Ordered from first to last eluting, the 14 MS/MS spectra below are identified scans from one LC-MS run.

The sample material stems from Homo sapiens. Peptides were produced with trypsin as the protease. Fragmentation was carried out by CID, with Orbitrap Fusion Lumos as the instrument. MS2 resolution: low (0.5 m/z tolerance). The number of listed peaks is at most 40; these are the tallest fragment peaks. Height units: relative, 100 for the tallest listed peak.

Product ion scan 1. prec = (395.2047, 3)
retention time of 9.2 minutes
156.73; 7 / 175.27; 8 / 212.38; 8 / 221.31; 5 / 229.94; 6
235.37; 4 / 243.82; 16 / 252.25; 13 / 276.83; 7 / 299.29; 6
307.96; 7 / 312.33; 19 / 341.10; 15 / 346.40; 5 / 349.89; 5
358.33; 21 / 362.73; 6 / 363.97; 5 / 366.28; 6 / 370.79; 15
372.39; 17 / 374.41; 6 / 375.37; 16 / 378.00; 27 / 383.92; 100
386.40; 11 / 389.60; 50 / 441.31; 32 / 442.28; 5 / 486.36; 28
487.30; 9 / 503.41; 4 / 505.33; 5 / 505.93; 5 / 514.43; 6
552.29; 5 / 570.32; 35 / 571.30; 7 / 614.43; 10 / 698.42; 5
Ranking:
1. [+229.1629]-QQQEEHR [0.99]
Peaks accounted for:
156.73 → y2++
175.27 → y1
221.31 → y3++
243.82 → b2++
312.33 → y2
349.89 → y5++
358.33 → b1
372.39 → b4++
389.60 → parent-H2O+++
441.31 → y3
442.28 → y3 isotope
486.36 → b2
487.30 → b2 isotope
505.33 → b6++
552.29 → y4-H2O
570.32 → y4
571.30 → y4 isotope
614.43 → b3
698.42 → y5

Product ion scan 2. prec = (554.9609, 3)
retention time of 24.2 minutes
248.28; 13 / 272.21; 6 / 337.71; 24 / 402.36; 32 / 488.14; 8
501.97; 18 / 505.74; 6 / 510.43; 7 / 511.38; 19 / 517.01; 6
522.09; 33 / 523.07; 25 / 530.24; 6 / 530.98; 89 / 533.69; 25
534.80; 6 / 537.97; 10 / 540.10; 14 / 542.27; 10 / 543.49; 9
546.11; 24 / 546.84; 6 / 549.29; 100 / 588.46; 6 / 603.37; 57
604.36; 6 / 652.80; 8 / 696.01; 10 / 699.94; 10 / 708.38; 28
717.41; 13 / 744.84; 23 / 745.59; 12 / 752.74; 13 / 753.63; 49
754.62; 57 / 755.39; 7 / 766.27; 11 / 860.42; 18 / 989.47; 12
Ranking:
1. [+229.1629]-EEDQEEAAK[+229.1629]R [0.99]
Peaks accounted for:
337.71 → y4++
402.36 → y5++
488.14 → b2
522.09 → b7-H2O++ or y7-H2O++
530.98 → y7++ or b7++
549.29 → parent-H2O+++
588.46 → y8++
603.37 → y3 or b3
652.80 → y9++
744.84 → b9++
860.42 → b5
989.47 → b6

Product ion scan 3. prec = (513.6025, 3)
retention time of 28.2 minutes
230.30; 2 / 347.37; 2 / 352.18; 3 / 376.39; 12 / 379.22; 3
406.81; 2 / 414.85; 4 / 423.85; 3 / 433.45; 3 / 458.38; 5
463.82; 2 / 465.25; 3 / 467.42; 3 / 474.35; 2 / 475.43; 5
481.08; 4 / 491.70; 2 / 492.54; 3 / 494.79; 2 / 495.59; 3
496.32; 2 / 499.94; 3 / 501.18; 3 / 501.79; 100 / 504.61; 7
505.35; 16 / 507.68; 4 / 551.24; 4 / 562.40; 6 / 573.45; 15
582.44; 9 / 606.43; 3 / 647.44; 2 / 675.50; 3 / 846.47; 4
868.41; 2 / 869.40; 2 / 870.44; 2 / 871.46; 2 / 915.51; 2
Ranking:
1. [+229.1629]-EAEASESTEK[+229.1629] [0.90]
Peaks accounted for:
347.37 → y4++
376.39 → y1
423.85 → b6++
467.42 → b7++
505.35 → y2
573.45 → b9-H2O++
582.44 → b9++
606.43 → y3
675.50 → y4-H2O
846.47 → b6

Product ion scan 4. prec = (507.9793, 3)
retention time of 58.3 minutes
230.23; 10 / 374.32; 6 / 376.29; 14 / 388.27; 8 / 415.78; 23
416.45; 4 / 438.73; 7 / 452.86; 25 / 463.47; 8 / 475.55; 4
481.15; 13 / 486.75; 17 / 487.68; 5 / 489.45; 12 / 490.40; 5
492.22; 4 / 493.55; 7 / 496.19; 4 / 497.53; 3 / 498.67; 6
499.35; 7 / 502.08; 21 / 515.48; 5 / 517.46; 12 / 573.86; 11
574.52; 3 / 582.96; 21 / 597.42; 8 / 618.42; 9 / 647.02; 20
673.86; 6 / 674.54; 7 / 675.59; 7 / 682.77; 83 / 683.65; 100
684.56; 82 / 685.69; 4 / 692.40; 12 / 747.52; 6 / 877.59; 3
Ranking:
1. [+229.1629]-K[+229.1629]GMEELK[+229.1629] [0.99]
Peaks accounted for:
374.32 → y4++
376.29 → y1
388.27 → b3++
452.86 → b4++
489.45 → y2
490.40 → y2 isotope
502.08 → parent-H2O+++
517.46 → b5++
573.86 → b6++
618.42 → y3

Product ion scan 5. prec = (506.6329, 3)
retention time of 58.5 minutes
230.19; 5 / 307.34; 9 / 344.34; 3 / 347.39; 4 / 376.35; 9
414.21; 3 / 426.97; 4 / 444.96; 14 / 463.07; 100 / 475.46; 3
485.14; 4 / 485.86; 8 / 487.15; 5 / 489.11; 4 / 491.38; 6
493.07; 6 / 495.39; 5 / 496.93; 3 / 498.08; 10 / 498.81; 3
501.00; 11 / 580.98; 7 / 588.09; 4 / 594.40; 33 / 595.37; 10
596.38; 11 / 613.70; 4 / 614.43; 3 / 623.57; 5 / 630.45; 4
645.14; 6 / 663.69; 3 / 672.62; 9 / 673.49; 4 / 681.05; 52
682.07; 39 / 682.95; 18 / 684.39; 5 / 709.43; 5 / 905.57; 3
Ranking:
1. [+229.1629]-NIRPVDMSK[+229.1629] [0.99]
Peaks accounted for:
307.34 → b3++
344.34 → b1
376.35 → y1
463.07 → b6++
501.00 → parent-H2O+++
588.09 → y8++
594.40 → y3
595.37 → y3 isotope
596.38 → b3-NH3
709.43 → y4
905.57 → y6

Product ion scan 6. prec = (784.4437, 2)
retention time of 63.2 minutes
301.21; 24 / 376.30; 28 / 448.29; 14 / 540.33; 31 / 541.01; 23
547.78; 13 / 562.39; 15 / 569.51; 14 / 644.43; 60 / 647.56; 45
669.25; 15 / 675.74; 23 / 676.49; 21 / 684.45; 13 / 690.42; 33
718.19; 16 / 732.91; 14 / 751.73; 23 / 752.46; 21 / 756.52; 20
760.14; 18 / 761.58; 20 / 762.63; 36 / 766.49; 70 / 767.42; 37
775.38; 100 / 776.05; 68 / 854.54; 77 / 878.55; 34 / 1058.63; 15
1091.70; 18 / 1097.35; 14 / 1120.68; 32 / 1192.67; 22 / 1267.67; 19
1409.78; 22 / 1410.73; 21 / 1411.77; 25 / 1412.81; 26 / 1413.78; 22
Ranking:
1. [+229.1629]-AFNQSSNLTK[+229.1629] [0.99]
Peaks accounted for:
301.21 → b1
376.30 → y1
448.29 → b2
562.39 → b3
690.42 → b4
775.38 → parent-H2O++
878.55 → y6
1091.70 → b8
1120.68 → y8
1192.67 → b9
1267.67 → y9

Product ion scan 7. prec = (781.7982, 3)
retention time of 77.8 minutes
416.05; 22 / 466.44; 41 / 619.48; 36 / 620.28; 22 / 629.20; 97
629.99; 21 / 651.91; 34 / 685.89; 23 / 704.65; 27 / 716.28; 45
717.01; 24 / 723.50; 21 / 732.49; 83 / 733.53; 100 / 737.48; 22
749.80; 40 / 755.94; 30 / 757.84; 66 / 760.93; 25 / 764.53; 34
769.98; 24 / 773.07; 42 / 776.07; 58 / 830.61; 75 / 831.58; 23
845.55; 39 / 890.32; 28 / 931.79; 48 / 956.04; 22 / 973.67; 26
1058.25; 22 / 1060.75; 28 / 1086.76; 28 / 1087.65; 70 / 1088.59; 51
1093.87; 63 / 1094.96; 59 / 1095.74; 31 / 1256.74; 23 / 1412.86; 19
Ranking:
1. [+229.1629]-NSSTIIQNPVETPK[+229.1629]K[+229.1629] [0.99]
Peaks accounted for:
416.05 → y3++
466.44 → y4++
619.48 → b4
629.20 → y7++
685.89 → y8++
732.49 → b5
733.53 → y2
749.80 → y9++
757.84 → b12++
776.07 → parent-H2O+++
830.61 → y3
831.58 → y3 isotope
845.55 → b6
931.79 → y4
973.67 → b7
1060.75 → y5
1087.65 → b8
1088.59 → b8 isotope
1256.74 → y7
1412.86 → b11

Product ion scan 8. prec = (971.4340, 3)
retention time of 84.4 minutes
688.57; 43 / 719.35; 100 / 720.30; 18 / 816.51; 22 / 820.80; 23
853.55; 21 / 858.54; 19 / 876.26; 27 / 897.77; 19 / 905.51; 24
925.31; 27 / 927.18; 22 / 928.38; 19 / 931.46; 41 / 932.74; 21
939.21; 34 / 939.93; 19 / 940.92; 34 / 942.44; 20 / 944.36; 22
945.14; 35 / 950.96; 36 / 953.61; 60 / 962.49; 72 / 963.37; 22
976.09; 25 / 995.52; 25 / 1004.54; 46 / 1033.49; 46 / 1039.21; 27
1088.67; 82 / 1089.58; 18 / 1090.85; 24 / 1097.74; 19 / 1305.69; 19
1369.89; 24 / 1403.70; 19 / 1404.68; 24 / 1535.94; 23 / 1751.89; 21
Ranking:
1. [+229.1629]-DTLEGAGDTSEVMDTQAGSVDEENGR [0.90]
Peaks accounted for:
688.57 → b4
719.35 → y6
720.30 → y6 isotope
816.51 → b6
905.51 → y8
931.46 → b16-H2O++
940.92 → b16++
962.49 → y9
963.37 → y9 isotope
976.09 → b17++
995.52 → b18-H2O++
1004.54 → b18++
1033.49 → y10
1039.21 → b19-H2O++
1088.67 → b20-H2O++
1097.74 → b20++
1305.69 → b11
1369.89 → b25++
1404.68 → b12
1751.89 → b15

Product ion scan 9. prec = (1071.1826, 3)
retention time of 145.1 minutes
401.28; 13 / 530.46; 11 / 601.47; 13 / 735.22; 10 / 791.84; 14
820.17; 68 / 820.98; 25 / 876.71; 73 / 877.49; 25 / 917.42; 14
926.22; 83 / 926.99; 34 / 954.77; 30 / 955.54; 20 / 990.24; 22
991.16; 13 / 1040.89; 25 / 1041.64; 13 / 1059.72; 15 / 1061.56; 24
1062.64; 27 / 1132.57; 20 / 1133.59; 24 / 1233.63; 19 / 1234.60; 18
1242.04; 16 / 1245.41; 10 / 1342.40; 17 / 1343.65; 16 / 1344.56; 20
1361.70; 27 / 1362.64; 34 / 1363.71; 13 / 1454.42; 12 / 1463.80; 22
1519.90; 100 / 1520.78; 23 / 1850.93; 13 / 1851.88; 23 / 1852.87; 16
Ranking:
1. [+229.1629]-NTSSETTMEEELGLVGATADDTEAELIR [0.90]
Peaks accounted for:
401.28 → y3
530.46 → y4
601.47 → y5
820.17 → b13++
876.71 → b14++
926.22 → b15++
954.77 → b16++
990.24 → b17++
1040.89 → b18++
1061.56 → y9
1132.57 → y10
1133.59 → b20++
1233.63 → y11
1234.60 → y11 isotope
1242.04 → b22++
1344.56 → y13-NH3
1361.70 → y13
1850.93 → b15

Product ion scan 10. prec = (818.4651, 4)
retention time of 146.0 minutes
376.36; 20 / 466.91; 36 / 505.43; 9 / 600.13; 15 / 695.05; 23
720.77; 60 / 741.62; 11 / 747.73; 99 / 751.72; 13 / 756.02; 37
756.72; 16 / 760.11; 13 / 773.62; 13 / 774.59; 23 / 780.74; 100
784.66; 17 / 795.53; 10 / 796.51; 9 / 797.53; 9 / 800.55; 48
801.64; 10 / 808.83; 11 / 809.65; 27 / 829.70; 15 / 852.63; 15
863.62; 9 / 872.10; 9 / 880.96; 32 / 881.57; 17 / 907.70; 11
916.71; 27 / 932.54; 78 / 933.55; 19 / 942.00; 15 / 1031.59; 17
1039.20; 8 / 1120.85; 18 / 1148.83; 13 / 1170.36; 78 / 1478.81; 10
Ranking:
1. [+229.1629]-VNLTLADLEQLAGSDLK[+229.1629]VPNEDTK[+229.1629] [0.90]
Peaks accounted for:
376.36 → y1
466.91 → y6++
600.13 → b9++
695.05 → y8++
751.72 → y9++
756.02 → b12++
784.66 → b13++
852.63 → y11++
872.10 → y12-H2O++ or y20+++
880.96 → y12++
907.70 → y13-H2O++
916.71 → y13++
932.54 → y6
933.55 → y6 isotope
942.00 → b16++
1031.59 → y7
1120.85 → b17++
1170.36 → b18++

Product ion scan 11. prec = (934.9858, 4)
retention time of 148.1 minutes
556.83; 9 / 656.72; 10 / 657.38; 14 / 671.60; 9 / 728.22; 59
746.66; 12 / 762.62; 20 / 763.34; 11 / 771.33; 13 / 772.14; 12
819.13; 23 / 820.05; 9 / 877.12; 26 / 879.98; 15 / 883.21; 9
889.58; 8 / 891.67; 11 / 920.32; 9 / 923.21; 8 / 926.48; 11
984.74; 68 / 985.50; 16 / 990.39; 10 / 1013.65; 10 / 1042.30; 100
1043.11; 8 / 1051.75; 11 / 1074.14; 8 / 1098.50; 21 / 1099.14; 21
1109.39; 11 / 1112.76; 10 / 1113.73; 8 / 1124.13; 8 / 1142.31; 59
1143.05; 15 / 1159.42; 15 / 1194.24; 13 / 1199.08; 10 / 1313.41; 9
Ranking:
1. [+229.1629]-VLELDTLVDNLSIDPSSGDIWVGC[+57.0215]HPNGQK[+229.1629] [0.90]
Peaks accounted for:
657.38 → y4-H2O
728.22 → b11++
984.74 → y16++
1013.65 → b7
1042.30 → y17++
1112.76 → b8
1113.73 → b8 isotope
1142.31 → y19++
1199.08 → y20++
1313.41 → y22++

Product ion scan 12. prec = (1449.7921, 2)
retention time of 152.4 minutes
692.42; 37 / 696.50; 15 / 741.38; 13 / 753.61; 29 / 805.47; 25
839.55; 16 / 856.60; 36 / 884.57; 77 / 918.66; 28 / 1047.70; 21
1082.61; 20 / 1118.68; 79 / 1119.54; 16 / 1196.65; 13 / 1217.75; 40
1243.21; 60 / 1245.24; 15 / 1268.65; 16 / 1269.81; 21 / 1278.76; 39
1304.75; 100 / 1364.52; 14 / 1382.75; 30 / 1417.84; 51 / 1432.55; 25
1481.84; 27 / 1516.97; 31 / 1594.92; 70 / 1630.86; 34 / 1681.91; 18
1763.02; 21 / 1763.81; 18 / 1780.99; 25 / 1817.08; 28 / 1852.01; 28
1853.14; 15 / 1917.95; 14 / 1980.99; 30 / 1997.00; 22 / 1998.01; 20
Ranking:
1. [+229.1629]-LAPANGMPTGENVISVAELINAMK[+229.1629] [0.99]
Peaks accounted for:
692.42 → y4
696.50 → b5
753.61 → b6
805.47 → y5
856.60 → a7
884.57 → b7
918.66 → y6
1047.70 → y7
1082.61 → b9
1118.68 → y8
1119.54 → y8 isotope
1217.75 → y9
1243.21 → y22++
1268.65 → b11
1269.81 → y23-H2O++
1278.76 → y23++
1304.75 → y10
1382.75 → b12
1417.84 → y11
1481.84 → b13
1516.97 → y12
1594.92 → b14
1630.86 → y13
1681.91 → b15
1763.02 → b16-H2O
1780.99 → b16
1817.08 → y15
1852.01 → b17
1853.14 → b17 isotope
1917.95 → y16
1980.99 → b18

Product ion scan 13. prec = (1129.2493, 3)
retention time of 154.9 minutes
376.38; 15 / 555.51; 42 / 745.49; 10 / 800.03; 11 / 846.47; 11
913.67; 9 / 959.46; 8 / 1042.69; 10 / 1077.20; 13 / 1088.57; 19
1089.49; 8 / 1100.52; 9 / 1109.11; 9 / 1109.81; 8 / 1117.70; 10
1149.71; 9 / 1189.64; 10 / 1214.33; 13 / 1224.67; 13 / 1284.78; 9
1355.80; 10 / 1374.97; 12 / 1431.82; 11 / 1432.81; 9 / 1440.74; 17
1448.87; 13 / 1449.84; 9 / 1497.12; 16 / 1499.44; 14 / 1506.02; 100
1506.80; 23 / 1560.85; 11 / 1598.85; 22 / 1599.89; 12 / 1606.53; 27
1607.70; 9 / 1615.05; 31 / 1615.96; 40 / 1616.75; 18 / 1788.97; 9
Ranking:
1. [+229.1629]-C[+57.0215]VQQTIETIEENIGWMDK[+229.1629]NFDK[+229.1629] [0.99]
Peaks accounted for:
376.38 → y1
555.51 → y5++
745.49 → b4
800.03 → y9++
846.47 → b5
913.67 → y11++
959.46 → b6
1042.69 → y13++
1088.57 → b7
1089.49 → b7 isotope
1109.81 → y5
1149.71 → y15++
1189.64 → b8
1214.33 → y16++
1224.67 → y6
1284.78 → b9-H2O
1355.80 → y7
1374.97 → b19++
1431.82 → b10
1432.81 → b10 isotope
1506.02 → b21++
1560.85 → b11
1598.85 → y9
1599.89 → y9 isotope

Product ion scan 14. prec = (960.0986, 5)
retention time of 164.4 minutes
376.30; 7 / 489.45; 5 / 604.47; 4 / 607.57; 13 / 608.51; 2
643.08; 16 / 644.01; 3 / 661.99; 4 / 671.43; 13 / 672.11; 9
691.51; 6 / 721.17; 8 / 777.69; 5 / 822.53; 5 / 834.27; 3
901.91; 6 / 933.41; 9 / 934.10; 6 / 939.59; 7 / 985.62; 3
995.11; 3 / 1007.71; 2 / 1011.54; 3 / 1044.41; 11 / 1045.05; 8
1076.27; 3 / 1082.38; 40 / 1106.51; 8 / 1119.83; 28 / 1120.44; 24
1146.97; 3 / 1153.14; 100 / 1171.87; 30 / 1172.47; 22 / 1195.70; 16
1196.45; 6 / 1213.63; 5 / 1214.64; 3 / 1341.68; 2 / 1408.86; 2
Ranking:
1. [+229.1629]-GDQIGSYFGSVLC[+57.0215]SVDVDK[+229.1629]DTITDVLLVGAPMYMSDLK[+229.1629] [0.90]
Peaks accounted for:
376.30 → y1
489.45 → y2
604.47 → y3
607.57 → y8++
643.08 → y9++
671.43 → y10++
691.51 → y4
721.17 → y11++
777.69 → y12++
822.53 → y5
834.27 → y13++
933.41 → b7-NH3
985.62 → y6
1153.14 → y27+++
1195.70 → y8-H2O
1213.63 → y8
1214.64 → y8 isotope
1341.68 → y10